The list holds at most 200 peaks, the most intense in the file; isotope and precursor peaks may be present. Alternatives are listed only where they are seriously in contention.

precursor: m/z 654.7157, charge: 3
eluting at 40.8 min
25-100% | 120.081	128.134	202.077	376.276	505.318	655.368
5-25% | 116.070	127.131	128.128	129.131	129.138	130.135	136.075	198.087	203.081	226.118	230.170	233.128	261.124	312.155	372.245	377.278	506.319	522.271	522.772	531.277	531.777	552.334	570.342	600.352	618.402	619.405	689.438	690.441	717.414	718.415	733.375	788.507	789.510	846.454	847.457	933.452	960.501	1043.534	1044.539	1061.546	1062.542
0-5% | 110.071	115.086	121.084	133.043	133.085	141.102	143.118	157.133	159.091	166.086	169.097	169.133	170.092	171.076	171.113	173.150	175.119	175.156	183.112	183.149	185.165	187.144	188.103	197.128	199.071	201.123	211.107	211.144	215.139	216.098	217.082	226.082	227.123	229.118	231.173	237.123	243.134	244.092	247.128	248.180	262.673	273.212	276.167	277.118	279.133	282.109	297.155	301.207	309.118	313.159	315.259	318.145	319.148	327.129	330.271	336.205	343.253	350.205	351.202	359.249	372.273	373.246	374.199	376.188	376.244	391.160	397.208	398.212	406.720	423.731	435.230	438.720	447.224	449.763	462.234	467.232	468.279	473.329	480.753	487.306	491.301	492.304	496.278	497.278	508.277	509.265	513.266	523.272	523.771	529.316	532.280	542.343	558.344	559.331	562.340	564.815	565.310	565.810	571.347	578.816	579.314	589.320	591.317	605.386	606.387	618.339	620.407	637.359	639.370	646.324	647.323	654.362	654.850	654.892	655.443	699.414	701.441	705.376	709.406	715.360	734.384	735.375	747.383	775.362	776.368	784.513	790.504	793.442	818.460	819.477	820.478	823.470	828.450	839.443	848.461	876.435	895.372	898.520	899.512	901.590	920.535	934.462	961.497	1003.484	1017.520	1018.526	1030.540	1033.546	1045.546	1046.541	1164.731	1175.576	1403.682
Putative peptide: [TMT6plex]-AAPTFENTIVALEK[TMT6plex]
Match probability: 99%
Modified residues: a TMT 6/10/11-plex tag on the N-terminus and a TMT 6/10/11-plex tag on K14; Chemical formula: C84[13C]8H150N18[15N]2O26; Theoretical neutral mass: 1961.1239 Da; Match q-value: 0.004; Neutral mass: 1961.125 Da; Stretches of unproven order: P3-T4
Fragment annotation:
- imm F, 120.08
- imm F iso1, 121.08
- reporter ion, 127.13
- reporter ion, 128.13
- reporter ion, 128.13
- reporter ion, 129.13
- reporter ion, 129.14
- reporter ion, 130.14
- int(AP-CO), 141.10
- int(VA-CO), 143.12
- int(AP), 169.10
- int(VA), 171.11
- int(TI-CO), 187.14
- int(NT-CO), 188.10
- int(TI-H2O), 197.13
- int(NT-H2O), 198.09
- int(TI), 215.14
- int(NT), 216.10
- int(EN-H2O), 226.08
- whole tag, 230.17
- whole tag iso1, 231.17
- int(LE), 243.13
- int(EN), 244.09
- a1, 273.21
- int(FE), 277.12
- b1, 301.21
- y1-NH3, 359.25
- b2, 372.25
- b2 iso1, 373.25
- y1, 376.28
- y1 iso1, 377.28
- int(FEN), 391.16
- y2-H2O, 487.31
- y2, 505.32
- y2 iso1, 506.32
- b4-H2O, 552.33
- b4, 570.34
- b4 iso1, 571.35
- y3, 618.40
- y3 iso1, 619.41
- y3 iso2, 620.41
- y4, 689.44
- y4 iso1, 690.44
- b5, 717.41
- b5 iso1, 718.42
- y5, 788.51
- y5 iso1, 789.51
- a6, 818.46
- b6-H2O, 828.45
- b6, 846.45
- b6 iso1, 847.46
- b6 iso2, 848.46
- y6, 901.59
- b7, 960.50
- b7 iso1, 961.50
- a8, 1033.55
- b8-H2O, 1043.53
- b8-H2O iso1, 1044.54
- b8-H2O iso2, 1045.55
- b8, 1061.55
- b8 iso1, 1062.54

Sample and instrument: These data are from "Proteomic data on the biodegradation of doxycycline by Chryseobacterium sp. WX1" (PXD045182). Sample from Chryseobacterium sp. P567. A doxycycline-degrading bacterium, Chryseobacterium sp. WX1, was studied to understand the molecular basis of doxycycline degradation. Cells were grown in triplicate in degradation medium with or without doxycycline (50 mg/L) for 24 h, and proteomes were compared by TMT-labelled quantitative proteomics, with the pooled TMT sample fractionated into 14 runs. Proteolytic enzyme: trypsin. Fragmentation by HCD; spectra measured on Orbitrap Exploris 480.